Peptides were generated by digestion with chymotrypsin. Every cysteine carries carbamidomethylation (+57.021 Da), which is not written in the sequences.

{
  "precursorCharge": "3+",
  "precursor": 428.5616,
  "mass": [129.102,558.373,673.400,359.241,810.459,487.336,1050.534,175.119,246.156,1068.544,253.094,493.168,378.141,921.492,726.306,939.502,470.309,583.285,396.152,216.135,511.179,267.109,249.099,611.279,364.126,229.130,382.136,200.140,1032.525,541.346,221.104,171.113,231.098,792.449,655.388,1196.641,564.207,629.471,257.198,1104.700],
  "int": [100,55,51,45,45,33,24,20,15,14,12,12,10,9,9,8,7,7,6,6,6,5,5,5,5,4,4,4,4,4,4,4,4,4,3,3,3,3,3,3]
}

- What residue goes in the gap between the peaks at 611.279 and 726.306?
  Observed difference: 115.027. Matching residue: aspartate (D). Residue mass: 115.027.

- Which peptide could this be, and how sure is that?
  SKEEHDAKIAR [0.99]

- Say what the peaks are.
  175.119 = y1 | 200.140 = int AK | 216.135 = b2 | 229.130 = y2-NH3 | 246.156 = y2 | 249.099 = int EH-H2O | 253.094 = int HD | 267.109 = int EH | 359.241 = y3 | 364.126 = int EHD-H2O | 378.141 = int EEH-H2O | 382.136 = int EHD | 396.152 = int EEH | 470.309 = y4-NH3 | 487.336 = y4 | 511.179 = int EEHD | 541.346 = y5-NH3 | 558.373 = y5 | 583.285 = a5 | 611.279 = b5 | 655.388 = y6-H2O | 673.400 = y6 | 726.306 = b6 | 792.449 = y7-H2O | 810.459 = y7 | 921.492 = y8-H2O | 939.502 = y8 | 1050.534 = y9-H2O | 1068.544 = y9 | 1196.641 = y10